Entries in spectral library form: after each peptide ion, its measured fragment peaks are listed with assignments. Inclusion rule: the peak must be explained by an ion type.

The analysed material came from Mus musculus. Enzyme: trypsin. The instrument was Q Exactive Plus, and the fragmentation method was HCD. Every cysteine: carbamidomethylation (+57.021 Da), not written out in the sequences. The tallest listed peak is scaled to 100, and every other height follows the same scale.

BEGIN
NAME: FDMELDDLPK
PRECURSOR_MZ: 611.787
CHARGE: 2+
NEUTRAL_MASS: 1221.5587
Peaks
120.081;100 imm. F
263.102;47 b2
235.107;46 a2
86.097;45 imm. L/I
244.165;32 y2
129.102;22 y1-H2O
700.388;17 y6
104.053;16 imm. M
147.112;12 y1
201.123;12 int. LD-CO
829.427;10 y7
960.464;10 y8
587.299;7 y5
130.086;7 y1-NH3
357.249;6 y3
1075.494;6 y9
261.090;5 int. ME
344.145;5 int. LDD
472.276;5 y4
226.154;5 y2-H2O
102.055;4 imm. E
233.095;4 int. ME-CO
473.186;4 int. ELDD
229.117;3 int. LD
326.169;3 int. DLP
END
Probability correct: 0.99